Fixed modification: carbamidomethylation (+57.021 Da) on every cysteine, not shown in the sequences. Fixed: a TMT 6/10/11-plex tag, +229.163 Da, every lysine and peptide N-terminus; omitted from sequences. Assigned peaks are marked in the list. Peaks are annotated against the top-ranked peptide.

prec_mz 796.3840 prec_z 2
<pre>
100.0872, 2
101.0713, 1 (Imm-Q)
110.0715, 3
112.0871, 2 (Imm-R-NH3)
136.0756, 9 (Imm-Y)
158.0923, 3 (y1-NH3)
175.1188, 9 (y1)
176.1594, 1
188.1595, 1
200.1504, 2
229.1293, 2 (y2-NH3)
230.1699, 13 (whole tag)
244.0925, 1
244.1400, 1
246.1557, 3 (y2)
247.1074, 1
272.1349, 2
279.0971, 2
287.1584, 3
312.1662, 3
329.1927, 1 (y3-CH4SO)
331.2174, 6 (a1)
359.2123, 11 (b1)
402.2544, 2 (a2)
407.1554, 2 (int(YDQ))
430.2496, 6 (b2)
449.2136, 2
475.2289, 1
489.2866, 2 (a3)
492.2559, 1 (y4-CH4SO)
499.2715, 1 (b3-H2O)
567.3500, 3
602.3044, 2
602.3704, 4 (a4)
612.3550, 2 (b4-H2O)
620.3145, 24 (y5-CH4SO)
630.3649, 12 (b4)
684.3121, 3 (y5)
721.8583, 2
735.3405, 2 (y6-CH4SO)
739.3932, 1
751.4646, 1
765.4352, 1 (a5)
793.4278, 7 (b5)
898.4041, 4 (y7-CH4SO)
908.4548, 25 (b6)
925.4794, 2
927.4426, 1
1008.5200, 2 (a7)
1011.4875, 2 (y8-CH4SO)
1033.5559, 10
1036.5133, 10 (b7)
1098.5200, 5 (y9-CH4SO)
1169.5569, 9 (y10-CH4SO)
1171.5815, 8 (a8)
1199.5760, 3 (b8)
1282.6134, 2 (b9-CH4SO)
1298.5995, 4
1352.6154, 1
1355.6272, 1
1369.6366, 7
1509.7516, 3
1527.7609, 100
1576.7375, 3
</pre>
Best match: EASIYDQYM[Oxidation]AR
Estimated probability: 0.99
PTMs: oxidation on M9; Formula: C66[13C]4H107N16[15N]O23S; Calculated mass: 1590.7551 Da; Mass error: -1.0 ppm; Intensity explained: 54%; Observed mass: 1590.753 Da

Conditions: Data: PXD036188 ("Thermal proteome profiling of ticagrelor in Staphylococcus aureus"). Taxonomy: Staphylococcus aureus. Recorded for this sample: tmt mix: ticagrelor doses and temperatures (2D thermal proteome profiling). enzyme=trypsin. Run on Q Exactive.